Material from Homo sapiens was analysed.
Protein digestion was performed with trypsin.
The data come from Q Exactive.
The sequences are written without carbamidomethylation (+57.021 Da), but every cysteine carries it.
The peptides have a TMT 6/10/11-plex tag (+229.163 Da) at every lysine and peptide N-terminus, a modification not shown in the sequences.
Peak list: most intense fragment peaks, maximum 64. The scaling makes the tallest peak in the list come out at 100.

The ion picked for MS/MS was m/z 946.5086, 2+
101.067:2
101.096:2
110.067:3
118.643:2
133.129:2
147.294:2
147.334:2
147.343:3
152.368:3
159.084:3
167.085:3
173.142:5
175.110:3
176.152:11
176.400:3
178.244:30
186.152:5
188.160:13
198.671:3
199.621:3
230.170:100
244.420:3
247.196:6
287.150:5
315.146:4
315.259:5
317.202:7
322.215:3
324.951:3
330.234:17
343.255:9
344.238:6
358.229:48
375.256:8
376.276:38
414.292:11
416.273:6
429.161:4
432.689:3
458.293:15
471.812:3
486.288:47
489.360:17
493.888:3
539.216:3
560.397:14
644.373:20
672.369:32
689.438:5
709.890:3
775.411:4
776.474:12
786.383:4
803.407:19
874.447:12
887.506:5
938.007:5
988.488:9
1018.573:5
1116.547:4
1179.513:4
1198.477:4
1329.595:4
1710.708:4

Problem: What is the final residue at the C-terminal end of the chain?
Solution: K (lysine).

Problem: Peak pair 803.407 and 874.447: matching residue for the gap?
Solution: The distance between the peaks is 71.040, which fits the residue mass of alanine (A), 71.037.

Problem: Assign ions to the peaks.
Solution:
230.170: cleaved tag
358.229: b1
486.288: b2
376.276: y1
672.369: b3
644.373: a3
803.407: b4
489.360: y2
330.234: a1
458.293: a2
560.397: y3
874.447: b5
776.474: y5
988.488: b6
287.150: int QW-CO
689.438: y4
1018.573: y7
887.506: y6-NH3
1116.547: b7
775.411: a4
315.146: int QW
786.383: b4-NH3

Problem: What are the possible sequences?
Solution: QQWMANQSEALK - 0.99

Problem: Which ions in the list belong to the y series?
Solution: y1, y2, y3, y4, y5 and y7.

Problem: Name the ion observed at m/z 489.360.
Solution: The ion at m/z 489.360 is y2, corresponding to the last 2 residues (LK), charge 1+.

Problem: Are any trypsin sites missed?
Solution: There are none.